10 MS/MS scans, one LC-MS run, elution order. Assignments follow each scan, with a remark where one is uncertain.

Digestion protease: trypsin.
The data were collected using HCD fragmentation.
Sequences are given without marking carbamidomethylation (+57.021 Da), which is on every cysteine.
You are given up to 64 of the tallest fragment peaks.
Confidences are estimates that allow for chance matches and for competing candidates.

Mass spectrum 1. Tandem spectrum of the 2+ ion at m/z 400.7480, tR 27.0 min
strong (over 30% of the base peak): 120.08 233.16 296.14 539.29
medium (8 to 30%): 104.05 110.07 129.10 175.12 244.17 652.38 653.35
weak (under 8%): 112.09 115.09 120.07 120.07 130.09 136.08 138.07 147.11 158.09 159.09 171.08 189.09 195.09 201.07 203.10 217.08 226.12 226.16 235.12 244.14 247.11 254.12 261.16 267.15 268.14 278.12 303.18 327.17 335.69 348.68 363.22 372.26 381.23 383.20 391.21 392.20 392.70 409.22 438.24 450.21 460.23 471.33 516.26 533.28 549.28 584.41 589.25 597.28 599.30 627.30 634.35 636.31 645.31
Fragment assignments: 147.11 (y1 +K), 244.17 (y2 +P), 372.26 (y3 +K), 471.33 (y4 +V), 584.41 (y5 +I), 217.08 (b2 +TD), 129.10 (y1-18), 130.09 (y1-17), 226.16 (y2-18), 189.09 (a2)
Top hit: TDIVKPK
Assignment confidence: moderate

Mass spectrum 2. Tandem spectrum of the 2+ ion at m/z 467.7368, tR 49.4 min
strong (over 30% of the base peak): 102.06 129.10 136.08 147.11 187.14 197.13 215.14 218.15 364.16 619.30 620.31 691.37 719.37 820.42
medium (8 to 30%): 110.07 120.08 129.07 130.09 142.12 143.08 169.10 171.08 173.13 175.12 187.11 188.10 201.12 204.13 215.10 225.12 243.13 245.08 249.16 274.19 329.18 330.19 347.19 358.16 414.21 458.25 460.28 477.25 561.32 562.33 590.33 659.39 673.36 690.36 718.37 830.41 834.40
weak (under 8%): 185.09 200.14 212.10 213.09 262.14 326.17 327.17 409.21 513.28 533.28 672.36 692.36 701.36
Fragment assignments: 147.11 (y1 +K), 204.13 (y2 +G), 364.16 (y3 +C), 477.25 (y4 +I), 590.33 (y5 +I), 719.37 (y6 +E), 834.40 (y7 +D), 215.10 (b2 +VD), 129.10 (y1-18), 130.09 (y1-17), 701.36 (y6-18), 187.11 (a2), 358.16 (internal DEI), 102.06 (imm. E)
Top hit: VDEIICGK via the M+1 peak
Assignment confidence: strong
Bond coverage: 7 of 7; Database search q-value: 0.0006

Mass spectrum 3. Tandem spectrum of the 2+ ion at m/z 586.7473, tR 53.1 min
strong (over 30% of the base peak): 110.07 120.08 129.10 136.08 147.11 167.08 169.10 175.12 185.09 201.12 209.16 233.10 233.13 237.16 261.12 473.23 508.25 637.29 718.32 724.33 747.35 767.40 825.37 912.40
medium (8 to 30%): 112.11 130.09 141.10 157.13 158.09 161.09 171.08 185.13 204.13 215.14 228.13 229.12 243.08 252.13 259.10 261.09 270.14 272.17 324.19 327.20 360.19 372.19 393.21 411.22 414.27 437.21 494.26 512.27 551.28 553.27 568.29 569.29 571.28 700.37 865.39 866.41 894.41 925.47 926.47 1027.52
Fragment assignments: 175.12 (y1 +R), 437.21 (y3 +FD), 508.25 (y4 +A), 637.29 (y5 +E), 724.33 (y6 +S), 825.37 (y7 +T), 912.40 (y8 +S), 261.09 (b2 +EM), 158.09 (y1-17), 243.08 (b2-18), 233.10 (a2), 120.08 (imm. F)
Top hit: EMSTSEAFDR
Assignment confidence: very strong
Mass error: -1.3 ppm; Bond coverage: 7 of 9; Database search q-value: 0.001

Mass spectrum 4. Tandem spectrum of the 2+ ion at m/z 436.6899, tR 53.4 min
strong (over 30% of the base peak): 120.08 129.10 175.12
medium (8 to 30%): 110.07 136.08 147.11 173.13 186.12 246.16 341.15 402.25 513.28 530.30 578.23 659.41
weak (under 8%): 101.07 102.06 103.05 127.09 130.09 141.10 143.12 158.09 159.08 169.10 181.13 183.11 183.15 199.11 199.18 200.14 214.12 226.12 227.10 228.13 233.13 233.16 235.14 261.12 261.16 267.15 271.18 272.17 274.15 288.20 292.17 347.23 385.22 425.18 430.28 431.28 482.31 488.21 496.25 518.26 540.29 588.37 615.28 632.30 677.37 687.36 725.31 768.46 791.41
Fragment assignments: 175.12 (y1 +R), 246.16 (y2 +A), 578.23 (y5 +GCD), 725.31 (y6 +F), 158.09 (y1-17), 267.15 (a2), 120.08 (imm. F)
Top hit: FFGCDAR
Assignment confidence: strong
Mass error: +0.7 ppm; Bond coverage: 4 of 6; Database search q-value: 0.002

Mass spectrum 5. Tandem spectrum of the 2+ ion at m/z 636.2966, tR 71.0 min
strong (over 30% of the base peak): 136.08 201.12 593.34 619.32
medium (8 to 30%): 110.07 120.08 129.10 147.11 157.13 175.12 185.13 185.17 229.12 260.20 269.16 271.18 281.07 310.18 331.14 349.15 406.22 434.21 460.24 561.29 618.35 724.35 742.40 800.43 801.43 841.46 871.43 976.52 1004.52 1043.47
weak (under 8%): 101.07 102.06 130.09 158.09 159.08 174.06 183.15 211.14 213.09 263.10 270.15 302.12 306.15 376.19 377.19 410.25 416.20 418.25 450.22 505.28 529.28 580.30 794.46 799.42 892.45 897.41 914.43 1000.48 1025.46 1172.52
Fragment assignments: 147.11 (y1 +K), 260.20 (y2 +L), 561.29 (y5 +GED), 724.35 (y6 +Y), 914.43 (y7 +W[+3.9949]), 1043.47 (y8 +E), 1172.52 (y9 +E), 229.12 (b2 +VE), 129.10 (y1-18), 130.09 (y1-17), 897.41 (y7-17), 1025.46 (y8-18), 201.12 (a2), 102.06 (imm. E), 136.08 (imm. Y)
Top hit: VEEW[+3.9949]YGEDLK
Assignment confidence: strong
Mass error: +5.4 ppm; Bond coverage: 7 of 9; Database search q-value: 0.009

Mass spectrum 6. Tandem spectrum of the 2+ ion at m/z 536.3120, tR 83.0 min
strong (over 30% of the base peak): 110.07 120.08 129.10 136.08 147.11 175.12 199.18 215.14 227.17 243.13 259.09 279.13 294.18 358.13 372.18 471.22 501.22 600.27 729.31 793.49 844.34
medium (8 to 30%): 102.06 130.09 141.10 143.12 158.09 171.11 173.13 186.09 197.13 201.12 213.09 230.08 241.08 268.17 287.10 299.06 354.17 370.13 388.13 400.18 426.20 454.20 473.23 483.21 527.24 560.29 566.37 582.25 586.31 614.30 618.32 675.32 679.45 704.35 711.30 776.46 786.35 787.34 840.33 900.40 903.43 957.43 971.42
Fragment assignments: 279.13 (y2 +PY), 566.37 (b5), 679.45 (b6 +I), 793.49 (b7 +N), 776.46 (b7-17), 136.08 (imm. Y)
Top hit: KPLININPY
Assignment confidence: weak

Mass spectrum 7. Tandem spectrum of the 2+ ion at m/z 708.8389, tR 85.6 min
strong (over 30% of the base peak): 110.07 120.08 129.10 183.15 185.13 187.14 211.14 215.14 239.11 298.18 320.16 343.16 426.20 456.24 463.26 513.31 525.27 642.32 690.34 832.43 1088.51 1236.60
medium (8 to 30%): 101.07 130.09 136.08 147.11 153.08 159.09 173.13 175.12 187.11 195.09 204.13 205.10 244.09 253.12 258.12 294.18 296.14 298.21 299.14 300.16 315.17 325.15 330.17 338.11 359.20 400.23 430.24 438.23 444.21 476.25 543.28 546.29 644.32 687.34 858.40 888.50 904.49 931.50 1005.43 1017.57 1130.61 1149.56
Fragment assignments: none
Top hit: none found

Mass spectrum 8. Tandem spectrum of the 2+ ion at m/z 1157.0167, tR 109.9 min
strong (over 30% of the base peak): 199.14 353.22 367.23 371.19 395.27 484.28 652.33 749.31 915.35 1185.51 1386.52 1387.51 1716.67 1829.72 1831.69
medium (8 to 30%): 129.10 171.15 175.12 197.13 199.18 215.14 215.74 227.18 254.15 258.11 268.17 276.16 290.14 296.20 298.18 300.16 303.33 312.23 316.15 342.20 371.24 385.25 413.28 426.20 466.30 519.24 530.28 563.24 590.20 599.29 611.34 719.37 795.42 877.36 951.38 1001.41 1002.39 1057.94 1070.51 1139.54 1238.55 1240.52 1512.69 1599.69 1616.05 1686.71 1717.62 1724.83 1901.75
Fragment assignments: 175.12 (y1 +R), 290.14 (y2 +D), 563.24 (y5 +GTD), 749.31 (y7 +GE), 1387.51 (y12), 1716.67 (y15 +DTI), 227.18 (b2 +II), 342.20 (b3 +D), 484.28 (b5 +AA), 795.42 (b8-18), 199.18 (a2), 258.11 (internal DAA), 300.16 (internal IDA), 316.15 (internal ISD), 371.19 (internal IDAA)
Top hit: IIDAAIDTISDCFQ[+0.9840]GEGTDDR
Assignment confidence: weak

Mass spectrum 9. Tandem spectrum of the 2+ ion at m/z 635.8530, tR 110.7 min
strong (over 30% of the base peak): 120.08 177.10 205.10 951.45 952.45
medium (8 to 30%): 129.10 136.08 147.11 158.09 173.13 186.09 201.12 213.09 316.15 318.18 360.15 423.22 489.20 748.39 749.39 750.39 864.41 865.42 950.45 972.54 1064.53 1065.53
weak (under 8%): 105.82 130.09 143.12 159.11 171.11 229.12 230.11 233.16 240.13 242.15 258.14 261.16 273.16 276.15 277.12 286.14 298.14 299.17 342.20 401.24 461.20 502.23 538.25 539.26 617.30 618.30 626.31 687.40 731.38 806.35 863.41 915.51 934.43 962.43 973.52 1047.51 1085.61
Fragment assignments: 147.11 (y1 +K), 261.16 (y2 +N), 687.40 (y6), 915.51 (y8 +DI), 972.54 (y9 +G), 1085.61 (y10 +I), 186.09 (b2 +NA), 299.17 (b3 +I), 129.10 (y1-18), 130.09 (y1-17), 158.09 (a2)
Top hit: NAIGDIVDVLNK
Assignment confidence: moderate

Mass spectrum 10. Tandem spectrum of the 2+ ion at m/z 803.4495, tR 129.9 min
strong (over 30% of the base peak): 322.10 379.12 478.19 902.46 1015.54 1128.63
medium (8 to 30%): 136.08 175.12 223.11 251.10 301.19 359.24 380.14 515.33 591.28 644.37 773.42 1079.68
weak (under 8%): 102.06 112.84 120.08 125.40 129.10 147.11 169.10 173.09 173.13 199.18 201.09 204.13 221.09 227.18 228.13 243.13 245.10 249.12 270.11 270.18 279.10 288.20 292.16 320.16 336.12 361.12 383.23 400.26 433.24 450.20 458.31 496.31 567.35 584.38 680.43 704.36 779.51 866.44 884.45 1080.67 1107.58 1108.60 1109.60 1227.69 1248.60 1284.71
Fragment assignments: 147.11 (y1 +K), 204.13 (y2 +G), 301.19 (y3 +P), 400.26 (y4 +V), 584.38 (y6 +AL), 1079.68 (y11), 251.10 (b2 +SY), 129.10 (y1-18), 383.23 (y4-17), 496.31 (y5-17), 567.35 (y6-17), 680.43 (y7-17), 223.11 (a2), 102.06 (imm. E), 120.08 (imm. F), 136.08 (imm. Y)
Top hit: SYEFPATLIALVPGK
Assignment confidence: moderate